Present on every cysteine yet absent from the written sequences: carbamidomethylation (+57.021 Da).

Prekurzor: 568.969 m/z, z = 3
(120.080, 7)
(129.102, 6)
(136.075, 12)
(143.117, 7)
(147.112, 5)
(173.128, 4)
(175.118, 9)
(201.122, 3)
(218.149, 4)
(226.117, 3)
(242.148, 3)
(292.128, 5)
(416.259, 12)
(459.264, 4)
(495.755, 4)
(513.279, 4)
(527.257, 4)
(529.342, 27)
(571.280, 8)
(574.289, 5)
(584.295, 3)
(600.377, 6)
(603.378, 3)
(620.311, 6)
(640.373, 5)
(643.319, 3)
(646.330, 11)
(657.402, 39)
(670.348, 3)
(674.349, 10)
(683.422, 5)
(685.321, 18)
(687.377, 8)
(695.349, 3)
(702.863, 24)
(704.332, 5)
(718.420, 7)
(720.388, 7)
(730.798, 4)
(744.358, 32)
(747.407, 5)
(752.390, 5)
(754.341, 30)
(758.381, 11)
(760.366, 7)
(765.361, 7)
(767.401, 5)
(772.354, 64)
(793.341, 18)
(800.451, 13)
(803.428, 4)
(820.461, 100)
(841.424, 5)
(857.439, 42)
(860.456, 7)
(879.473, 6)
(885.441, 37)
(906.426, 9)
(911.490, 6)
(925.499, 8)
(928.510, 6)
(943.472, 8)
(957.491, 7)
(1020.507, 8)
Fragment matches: 136.075 Imm-Y; 173.128 internal-SL-CO; 175.118 y1; 201.122 internal-SL; 242.148 internal-QI; 292.128 internal-YQ; 416.259 y3; 529.342 y4; 571.280 b5; 640.373 y5-NH3; 657.402 y5; 685.321 b6; 744.358 a7; 754.341 b7-H2O; 772.354 b7; 803.428 y6-NH3; 820.461 y6; 857.439 a8; 885.441 b8
Rank 1: GDRIENSLYQIQIR
Est. probability: 99%
Alternative assignments: none
Modified residues: none; Calculated monoisotopic mass: 1703.8955 Da; Explained intensity: 60%; Cleavages seen: 8 of 13; Protein match: Transmembrane 9 superfamily member (PPAR00522_LOCUS17854, A0A7S0VFI0); Order taken from the database: G1-E5, Q12-I13
Likely interfering peptide: LPQLIDAVNR [z=2] - 459.264 y4; 574.289 y5; 687.377 y6; 928.510 y8

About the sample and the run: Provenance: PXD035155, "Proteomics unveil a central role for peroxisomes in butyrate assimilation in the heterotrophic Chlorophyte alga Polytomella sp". Sampled organism(s): Polytomella sp. SAG 198.80. Conditions of this sample: strain: SAG 198.80; material: cells; medium: HAP medium with acetate (1 gC/L); time: exponential growth phase. Digestion enzyme: trypsin. Note that the instrument was Q Exactive HF.